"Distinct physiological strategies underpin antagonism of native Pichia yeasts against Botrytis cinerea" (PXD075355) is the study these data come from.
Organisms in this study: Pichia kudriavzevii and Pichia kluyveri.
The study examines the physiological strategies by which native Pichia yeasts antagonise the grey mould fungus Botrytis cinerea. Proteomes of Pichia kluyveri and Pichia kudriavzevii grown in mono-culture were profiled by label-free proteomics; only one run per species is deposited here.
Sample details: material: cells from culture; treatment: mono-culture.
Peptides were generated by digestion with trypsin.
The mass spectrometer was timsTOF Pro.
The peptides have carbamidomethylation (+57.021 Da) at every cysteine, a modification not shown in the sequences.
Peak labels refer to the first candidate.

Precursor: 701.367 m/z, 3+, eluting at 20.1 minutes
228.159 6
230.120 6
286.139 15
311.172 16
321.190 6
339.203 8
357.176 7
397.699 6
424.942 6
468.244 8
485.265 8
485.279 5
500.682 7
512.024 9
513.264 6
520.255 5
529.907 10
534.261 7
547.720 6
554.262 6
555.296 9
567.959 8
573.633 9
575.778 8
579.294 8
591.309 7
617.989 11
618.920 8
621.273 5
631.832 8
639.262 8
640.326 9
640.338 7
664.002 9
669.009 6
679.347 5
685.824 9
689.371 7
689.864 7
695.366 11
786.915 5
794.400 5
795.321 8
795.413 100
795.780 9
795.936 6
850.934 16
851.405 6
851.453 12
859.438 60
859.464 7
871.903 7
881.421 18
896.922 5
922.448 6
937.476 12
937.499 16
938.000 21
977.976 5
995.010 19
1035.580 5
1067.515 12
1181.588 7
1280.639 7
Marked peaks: 286.139 = b3+; 311.172 = int. PNV; 397.699 = y7++; 513.264 = b5+; 534.261 = y9++; 640.326 = y11++; 689.864 = y12++; 695.366 = p-H2O+++; 786.915 = y14-NH3++; 794.400 = y7+; 795.413 = y14++; 850.934 = y15-NH3++; 859.438 = y15++; 881.421 = y8+; 937.476 = y17++; 995.010 = y18++; 1035.580 = b10+; 1067.515 = y9+
Top hit: LDGVQPNVVLWSHNNPANK (confidence 0.99)
Molecular formula: C93H144N28O28; Calculated mass: 2101.0705 Da; Share of listed intensity explained: 48%; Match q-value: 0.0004; Measured neutral mass: 2101.079 Da; Order taken from the database: P6-N7, V9-L10, H13-K19